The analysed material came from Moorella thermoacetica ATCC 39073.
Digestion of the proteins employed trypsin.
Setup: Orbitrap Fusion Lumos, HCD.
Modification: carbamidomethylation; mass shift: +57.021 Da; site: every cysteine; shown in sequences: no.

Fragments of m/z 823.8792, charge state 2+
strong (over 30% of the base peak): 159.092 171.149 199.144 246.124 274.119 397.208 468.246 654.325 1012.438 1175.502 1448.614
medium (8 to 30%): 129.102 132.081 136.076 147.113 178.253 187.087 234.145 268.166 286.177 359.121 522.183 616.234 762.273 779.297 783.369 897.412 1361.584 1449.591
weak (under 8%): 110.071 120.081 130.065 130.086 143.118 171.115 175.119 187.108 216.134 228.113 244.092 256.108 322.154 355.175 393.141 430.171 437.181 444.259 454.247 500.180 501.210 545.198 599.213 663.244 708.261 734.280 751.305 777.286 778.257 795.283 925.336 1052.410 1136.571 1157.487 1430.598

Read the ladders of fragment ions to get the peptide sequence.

Neutral mass 1645.744 Da (precursor m/z 823.8792, 2+).

y ions in order from the C-terminus, measured from water plus a proton (19.018):
y1 147.113: +128.095 = K
y2 234.145: +87.032 = S
y3 397.208: +163.063 = Y
y4 468.246: +71.038 = A
y5 654.325: +186.079 = W
y6 783.369: +129.044 = E
y7 897.412: +114.043 = N
y8 1012.438: +115.026 = D
y9 1175.502: +163.064 = Y
y10 1361.584: +186.082 = W
y11 1448.614: +87.030 = S
What remains between the final y ion and the whole peptide (MH+)? 198.14 = tentatively V + V

b ladder as read from the N-terminus, with a proton (1.007) as the base:
b2 199.144: +198.137 = tentatively V + V
b3 286.177: +87.033 = S

That gives {198.137}SWYDNEWAYSK; these steps do not settle the rest.

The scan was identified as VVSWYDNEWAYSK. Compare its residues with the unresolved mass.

Gap 198.137 -> VV (198.137)
The peptide's calculated mass is 1645.741 Da.

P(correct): 99%
Marked peaks: 129.102 (y1-H2O), 130.086 (y1-NH3), 136.076 (Y immonium), 147.113 (y1), 159.092 (W immonium), 171.149 (a2), 187.108 (internal VS), 199.144 (b2), 216.134 (y2-H2O), 234.145 (y2), 244.092 (internal NE), 246.124 (internal SW-CO), 256.108 (internal SW-H2O), 268.166 (b3-H2O), 274.119 (internal SW), 286.177 (b3), 359.121 (internal DNE), 393.141 (internal YDN), 397.208 (y3), 430.171 (internal NEW), 437.181 (internal SWY), 454.247 (b4-H2O), 468.246 (y4), 501.210 (internal NEWA), 522.183 (internal YDNE), 545.198 (internal DNEW), 654.325 (y5), 783.369 (y6), 897.412 (y7), 1012.438 (y8), 1157.487 (y9-H2O), 1175.502 (y9), 1361.584 (y10), 1430.598 (y11-H2O), 1448.614 (y11)